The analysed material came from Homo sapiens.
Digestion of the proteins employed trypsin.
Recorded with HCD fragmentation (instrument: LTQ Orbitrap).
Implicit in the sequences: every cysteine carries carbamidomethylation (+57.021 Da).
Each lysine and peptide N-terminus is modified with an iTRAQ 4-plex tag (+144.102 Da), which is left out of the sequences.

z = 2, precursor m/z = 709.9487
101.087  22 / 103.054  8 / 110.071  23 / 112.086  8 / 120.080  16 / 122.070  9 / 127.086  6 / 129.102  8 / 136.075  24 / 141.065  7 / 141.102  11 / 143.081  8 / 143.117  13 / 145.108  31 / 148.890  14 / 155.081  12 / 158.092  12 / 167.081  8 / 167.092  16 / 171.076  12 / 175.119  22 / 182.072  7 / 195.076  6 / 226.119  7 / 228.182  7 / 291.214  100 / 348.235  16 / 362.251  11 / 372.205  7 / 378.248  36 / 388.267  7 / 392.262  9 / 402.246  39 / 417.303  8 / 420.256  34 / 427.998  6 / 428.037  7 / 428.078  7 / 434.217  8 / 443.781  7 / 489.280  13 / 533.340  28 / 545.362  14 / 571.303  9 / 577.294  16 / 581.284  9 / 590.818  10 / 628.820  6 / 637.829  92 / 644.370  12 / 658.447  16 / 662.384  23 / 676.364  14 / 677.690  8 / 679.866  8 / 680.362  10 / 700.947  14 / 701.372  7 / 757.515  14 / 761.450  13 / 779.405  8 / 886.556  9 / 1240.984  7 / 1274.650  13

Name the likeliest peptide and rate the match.
#1 KQLVEIEK - confident, 99%

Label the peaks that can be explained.
* 291.214 = y1
* 402.246 = y2-H2O
* 420.256 = y2
* 145.108 = tag ion
* 533.340 = y3
* 662.384 = y4
* 658.447 = b3
* 757.515 = b4
* 545.362 = b2
* 700.947 = precursor-H2O++
* 761.450 = y5
* 644.370 = y4-H2O
* 886.556 = b5
* 417.303 = b1
* 443.781 = b5++